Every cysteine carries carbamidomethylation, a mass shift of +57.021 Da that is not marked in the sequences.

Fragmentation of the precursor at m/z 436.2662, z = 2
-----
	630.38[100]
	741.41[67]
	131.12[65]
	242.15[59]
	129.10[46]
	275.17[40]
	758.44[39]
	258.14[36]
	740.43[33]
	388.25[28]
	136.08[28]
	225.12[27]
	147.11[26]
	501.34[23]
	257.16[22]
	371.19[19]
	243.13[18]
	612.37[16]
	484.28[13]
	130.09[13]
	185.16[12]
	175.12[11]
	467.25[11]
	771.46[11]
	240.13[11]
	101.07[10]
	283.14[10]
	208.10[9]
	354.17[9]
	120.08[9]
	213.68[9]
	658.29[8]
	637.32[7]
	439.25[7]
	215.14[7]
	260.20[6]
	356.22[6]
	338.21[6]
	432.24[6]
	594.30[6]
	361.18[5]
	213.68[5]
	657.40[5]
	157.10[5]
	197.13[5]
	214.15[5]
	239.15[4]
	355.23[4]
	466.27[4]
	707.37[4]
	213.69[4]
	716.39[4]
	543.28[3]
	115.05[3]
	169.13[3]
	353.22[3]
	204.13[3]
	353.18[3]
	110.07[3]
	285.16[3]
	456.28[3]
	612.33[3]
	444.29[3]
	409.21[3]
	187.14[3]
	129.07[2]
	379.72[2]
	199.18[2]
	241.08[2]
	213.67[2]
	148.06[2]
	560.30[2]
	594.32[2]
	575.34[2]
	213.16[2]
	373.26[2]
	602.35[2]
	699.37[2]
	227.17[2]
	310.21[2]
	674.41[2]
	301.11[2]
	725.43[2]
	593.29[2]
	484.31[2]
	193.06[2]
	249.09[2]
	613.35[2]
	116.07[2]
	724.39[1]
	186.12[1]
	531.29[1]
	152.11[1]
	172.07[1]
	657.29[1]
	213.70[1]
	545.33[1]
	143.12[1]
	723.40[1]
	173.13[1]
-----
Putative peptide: LQELIQK [0.90]
Explained intensity: 67%
Cleavages seen: 6 of 6
Order not fixed by the main ion series: none
Peak assignments:
imm(Q): 101.07
y1-H2O: 129.10
y1-NH3: 130.09
y1: 147.11
int LI-CO: 199.18
a2: 214.15
int EL-CO: 215.14
b2-NH3: 225.12
int LI: 227.17
b2: 242.15
int EL: 243.13
y2-H2O: 257.16
y2-NH3: 258.14
y2: 275.17
int ELI-H2O: 338.21
b3-H2O: 353.18
b3-NH3: 354.17
int LIQ: 355.23
int ELI: 356.22
b3: 371.19
y6^2: 379.72
y3: 388.25
a4: 456.28
b4-H2O: 466.27
b4-NH3: 467.25
b4: 484.28
y4-NH3: 484.31
y4: 501.34
y5-H2O: 612.37
y5-NH3: 613.35
y5: 630.38
y6-H2O: 740.43
y6-NH3: 741.41
y6: 758.44

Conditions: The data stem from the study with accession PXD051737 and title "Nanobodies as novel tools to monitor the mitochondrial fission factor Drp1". The analysed material came from Homo sapiens. The sample: strain: U2OS; material: cell lysate pull-down (bound fraction); extract: nanotrap immunoprecipitation. Enzyme: trypsin. The instrument was Q Exactive HF. Fragment m/z values are singly charged equivalents where a charge could be assigned, and as recorded otherwise.